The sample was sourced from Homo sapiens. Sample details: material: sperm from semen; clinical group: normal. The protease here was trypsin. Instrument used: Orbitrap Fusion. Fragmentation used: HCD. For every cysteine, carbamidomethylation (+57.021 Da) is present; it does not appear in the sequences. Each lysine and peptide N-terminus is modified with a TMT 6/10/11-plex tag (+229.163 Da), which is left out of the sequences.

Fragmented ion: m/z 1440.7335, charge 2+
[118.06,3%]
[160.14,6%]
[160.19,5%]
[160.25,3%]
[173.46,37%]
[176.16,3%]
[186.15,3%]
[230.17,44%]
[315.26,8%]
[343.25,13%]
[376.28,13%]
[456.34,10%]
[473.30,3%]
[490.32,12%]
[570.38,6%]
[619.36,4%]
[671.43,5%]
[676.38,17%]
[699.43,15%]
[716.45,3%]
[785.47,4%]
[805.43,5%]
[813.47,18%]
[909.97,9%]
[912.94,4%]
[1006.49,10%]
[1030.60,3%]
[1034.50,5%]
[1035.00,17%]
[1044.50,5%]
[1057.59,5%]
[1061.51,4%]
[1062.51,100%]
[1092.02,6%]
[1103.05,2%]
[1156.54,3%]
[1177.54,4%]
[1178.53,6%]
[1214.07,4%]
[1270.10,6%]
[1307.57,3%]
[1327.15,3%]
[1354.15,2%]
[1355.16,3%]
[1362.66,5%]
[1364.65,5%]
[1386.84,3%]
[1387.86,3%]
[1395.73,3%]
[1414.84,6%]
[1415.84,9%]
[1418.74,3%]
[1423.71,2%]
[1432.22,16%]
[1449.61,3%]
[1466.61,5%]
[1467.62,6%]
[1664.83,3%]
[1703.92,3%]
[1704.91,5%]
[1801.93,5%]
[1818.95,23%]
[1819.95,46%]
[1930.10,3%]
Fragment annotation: y1 +K at 376.28; y2 +N at 490.32; y3 +E at 619.36; y4 +G at 676.38; y5 +E at 805.43; y7 +PC at 1062.51; y8 +D at 1177.54; y10 +CE at 1466.61; y13^2 +PFK at 1034.50; b1 +L at 343.25; b2 +L at 456.34; b3 +N at 570.38; b4 +E at 699.43; b5 +N at 813.47; b7 +PF at 1057.59; b8 +K at 1414.84; b10 +CE at 1703.92; b11 +D at 1818.95; b11^2 at 909.97; b14^2 +PCE at 1103.05; y2-NH3 at 473.30; y7-H2O at 1044.50; b11-NH3 at 1801.93; a1 at 315.26; a4 at 671.43; a5 at 785.47; a8 at 1386.84; precursor-NH3^2 at 1432.22; internal PFKCED at 1006.49; whole tag at 230.17; y8 iso1 at 1178.53; a8 iso1 at 1387.86; b8 iso1 at 1415.84; y10 iso1 at 1467.62; b11 iso1 at 1819.95
Peptide: LLNENPFKCEDPCEGENK (prob. 99%)
PTMs: only the fixed ones; Chemical formula: C115[13C]12H201N28[15N]3O40S2; Intensity explained: 75%; Bonds covered: 14 of 17; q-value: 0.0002; Taxon: Homo sapiens